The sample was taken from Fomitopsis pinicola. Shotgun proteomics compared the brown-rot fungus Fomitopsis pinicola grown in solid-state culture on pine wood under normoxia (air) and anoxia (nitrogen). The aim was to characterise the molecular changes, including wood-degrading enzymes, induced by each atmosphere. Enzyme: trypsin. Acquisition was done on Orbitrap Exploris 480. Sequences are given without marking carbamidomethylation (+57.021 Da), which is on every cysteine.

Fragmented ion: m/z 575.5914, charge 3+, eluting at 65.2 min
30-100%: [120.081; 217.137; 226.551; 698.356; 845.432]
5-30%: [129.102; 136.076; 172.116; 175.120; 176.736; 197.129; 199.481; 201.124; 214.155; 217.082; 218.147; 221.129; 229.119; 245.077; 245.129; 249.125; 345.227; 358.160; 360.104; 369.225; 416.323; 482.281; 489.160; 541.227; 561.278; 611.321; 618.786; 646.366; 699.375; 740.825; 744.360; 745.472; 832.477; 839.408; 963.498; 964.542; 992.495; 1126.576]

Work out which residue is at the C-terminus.
The residue is arginine (R).

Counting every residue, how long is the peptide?
Length: 14 residues.

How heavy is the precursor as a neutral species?
It comes to 1723.752 Da, via (m/z − 1.00728) × 3.

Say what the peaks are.
F immonium 120.081, y1 175.120, a2 217.137, b2 245.129, y3 345.227, internal-LDE 358.160, internal-DED 360.104, y4 482.281, y9²⁺ 561.278, y5 611.321, y10²⁺ 618.786, y6 698.356, y12²⁺ 740.825, y7 845.432, y8 992.495

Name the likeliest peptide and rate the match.
MLDEDEFFSEHGIR [very high]

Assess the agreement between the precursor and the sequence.
Taking 575.5910 as the calculated m/z, the error equals +0.7 ppm.

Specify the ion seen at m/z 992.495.
The identity of the m/z 992.495 peak is y8: the last 8 residues (FFSEHGIR), charge 1+.

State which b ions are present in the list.
b2.